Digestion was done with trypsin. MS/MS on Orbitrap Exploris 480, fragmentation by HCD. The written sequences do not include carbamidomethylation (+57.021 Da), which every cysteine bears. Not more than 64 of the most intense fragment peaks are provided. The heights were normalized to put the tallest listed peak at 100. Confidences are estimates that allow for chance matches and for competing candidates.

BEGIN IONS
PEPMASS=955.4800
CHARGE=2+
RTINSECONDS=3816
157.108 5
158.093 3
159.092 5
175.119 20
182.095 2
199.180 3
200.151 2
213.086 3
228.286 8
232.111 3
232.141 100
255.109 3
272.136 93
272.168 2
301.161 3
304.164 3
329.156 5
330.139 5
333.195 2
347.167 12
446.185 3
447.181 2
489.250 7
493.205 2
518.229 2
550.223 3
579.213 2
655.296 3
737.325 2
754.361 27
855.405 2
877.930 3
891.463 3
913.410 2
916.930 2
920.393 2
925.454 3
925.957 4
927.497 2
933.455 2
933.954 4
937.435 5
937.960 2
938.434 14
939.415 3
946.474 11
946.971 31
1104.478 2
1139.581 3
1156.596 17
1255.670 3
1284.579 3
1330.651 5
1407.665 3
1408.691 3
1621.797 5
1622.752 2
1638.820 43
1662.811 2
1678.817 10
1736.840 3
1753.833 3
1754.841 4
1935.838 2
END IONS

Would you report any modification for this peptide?
None.

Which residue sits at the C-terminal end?
Residue: arginine (R).

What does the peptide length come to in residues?
Residues: 18.

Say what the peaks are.
175.119 (y1+) | 232.141 (y2+) | 347.167 (y3+) | 518.229 (y5+) | 655.296 (y6+) | 754.361 (y7+) | 1284.579 (y12+) | 1638.820 (y16+) | 1753.833 (y17+) | 272.136 (b2+) | 329.156 (b3+) | 1156.596 (b11+) | 1255.670 (b12+) | 1678.817 (b16+) | 157.108 (y1-H2O+) | 158.093 (y1-NH3+) | 330.139 (y3-NH3+) | 737.325 (y7-NH3+) | 1621.797 (y16-NH3+) | 1736.840 (y17-NH3+) | 255.109 (b2-NH3+) | 1139.581 (b11-NH3+) | 301.161 (a3+) | 946.474 (precursor-H2O++) | 946.971 (precursor-NH3++) | 1754.841 (y17+ 13C)

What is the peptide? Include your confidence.
  RDGLALTLSNDVHGNDGR	99%

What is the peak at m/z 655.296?
The signal at m/z 655.296 corresponds to y6+, namely the last 6 residues (HGNDGR), charge 1+.

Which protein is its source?
30K protein 2 (101735447, E5EVW2), residues 113 to 130 (other genes whose proteins hold it: 1).

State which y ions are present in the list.
y1, y2, y3, y5, y6, y7, y12, y16 and y17.

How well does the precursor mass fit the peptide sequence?
Calculated m/z: 955.4774; error: +2.7 ppm.